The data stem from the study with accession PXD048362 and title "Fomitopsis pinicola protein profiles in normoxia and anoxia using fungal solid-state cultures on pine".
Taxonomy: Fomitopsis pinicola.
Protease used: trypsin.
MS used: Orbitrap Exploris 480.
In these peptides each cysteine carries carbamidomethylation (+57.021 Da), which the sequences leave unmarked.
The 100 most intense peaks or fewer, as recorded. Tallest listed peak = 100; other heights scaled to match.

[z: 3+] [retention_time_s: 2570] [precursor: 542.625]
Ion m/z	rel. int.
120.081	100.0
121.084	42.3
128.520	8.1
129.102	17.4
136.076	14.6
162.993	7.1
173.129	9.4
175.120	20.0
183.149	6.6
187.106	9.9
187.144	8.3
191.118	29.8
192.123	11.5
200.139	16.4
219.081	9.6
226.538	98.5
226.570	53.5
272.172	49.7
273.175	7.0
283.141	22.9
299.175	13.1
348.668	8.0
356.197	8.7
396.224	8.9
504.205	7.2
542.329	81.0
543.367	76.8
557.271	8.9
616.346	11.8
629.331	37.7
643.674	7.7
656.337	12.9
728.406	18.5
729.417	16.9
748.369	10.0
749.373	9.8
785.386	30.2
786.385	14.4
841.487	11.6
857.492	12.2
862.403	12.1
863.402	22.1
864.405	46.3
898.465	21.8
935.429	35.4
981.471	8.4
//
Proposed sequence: RGDVEVELVSPNGVR (very likely, 90%)
Modified residues: none | Theoretical neutral mass: 1624.8533 Da | Explained intensity: 17% | Backbone bonds with an ion: 6 of 14 | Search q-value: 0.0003 | Protein match: P/Homo B domain-containing protein (FOMPIDRAFT_1025244, S8FEJ4) | Residues the ladder does not order: R1-E5, S10-V14
What each peak is:
175.12	y1
356.20	y7-17^2+
557.27	b5
629.33	y6
656.34	b6
728.41	y7
785.39	b7
786.39	b7 M+1
841.49	y8
898.47	b8